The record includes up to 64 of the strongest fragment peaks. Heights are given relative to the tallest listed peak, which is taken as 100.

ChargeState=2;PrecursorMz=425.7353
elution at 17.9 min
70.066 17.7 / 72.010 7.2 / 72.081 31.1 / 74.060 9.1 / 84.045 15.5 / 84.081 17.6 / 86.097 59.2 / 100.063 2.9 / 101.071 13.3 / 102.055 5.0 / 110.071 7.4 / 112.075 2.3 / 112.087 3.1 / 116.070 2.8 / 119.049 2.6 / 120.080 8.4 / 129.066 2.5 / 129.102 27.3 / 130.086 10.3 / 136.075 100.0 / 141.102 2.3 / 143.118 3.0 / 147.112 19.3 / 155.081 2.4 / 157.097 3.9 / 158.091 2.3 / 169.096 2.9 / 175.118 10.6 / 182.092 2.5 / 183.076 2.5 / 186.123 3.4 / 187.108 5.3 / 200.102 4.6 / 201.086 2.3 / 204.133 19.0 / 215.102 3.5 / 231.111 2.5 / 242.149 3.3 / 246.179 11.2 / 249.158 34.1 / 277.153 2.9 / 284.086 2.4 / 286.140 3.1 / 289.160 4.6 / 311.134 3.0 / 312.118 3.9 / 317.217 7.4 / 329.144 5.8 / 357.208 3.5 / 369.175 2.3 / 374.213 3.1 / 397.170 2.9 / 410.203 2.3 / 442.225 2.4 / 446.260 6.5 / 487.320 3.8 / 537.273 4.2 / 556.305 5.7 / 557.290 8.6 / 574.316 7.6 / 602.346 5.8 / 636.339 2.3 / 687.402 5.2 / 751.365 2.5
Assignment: YLQAEVK 98%
PTMs: none | Precursor error: -4.2 ppm | Explained intensity: 69% | Bond coverage: 5 of 6 | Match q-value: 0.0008 | Order taken from the database: A4-E5
Assignments: 136.075 [Y immonium], 86.097 [L/I immonium], 249.158 [a2], 72.081 [V immonium], 129.102 [y1-H2O], 147.112 [y1], 84.081 [K-NH3 immonium], 84.045 [E-H2O immonium], 101.071 [Q immonium], 246.179 [y2], 130.086 [y1-NH3], 557.290 [y5-NH3], 574.316 [y5], 446.260 [y4], 329.144 [int QAE], 556.305 [y5-H2O], 687.402 [y6], 102.055 [E immonium], 200.102 [int QA], 357.208 [y3-H2O], 242.149 [int LQ], 311.134 [int QAE-H2O], 277.153 [b2], 183.076 [int AE-H2O], 442.225 [int LQAE], 201.086 [int AE]
Apparently also in the isolation window: VDVYAQR, 2+, precursor 425.72. Ions: 175.118 [y1], 215.102 [b2], 374.213 [y3], 537.273 [y4], 636.339 [y5], 751.365 [y6]

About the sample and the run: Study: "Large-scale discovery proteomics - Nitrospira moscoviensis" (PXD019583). Sample organism: Nitrospira moscoviensis. Sample details: run type: fraction series; strain: M-1; genome: NZ_CP011801.1; material: cells; medium: NOB mineral salts medium with nitrite; setting: membrane bioreactor, steady state; extract: soluble protein fraction, high pH reversed-phase fractionated; fraction: high pH fraction 3. The peptides result from digestion with trypsin. Mass spectrometer: Q Exactive.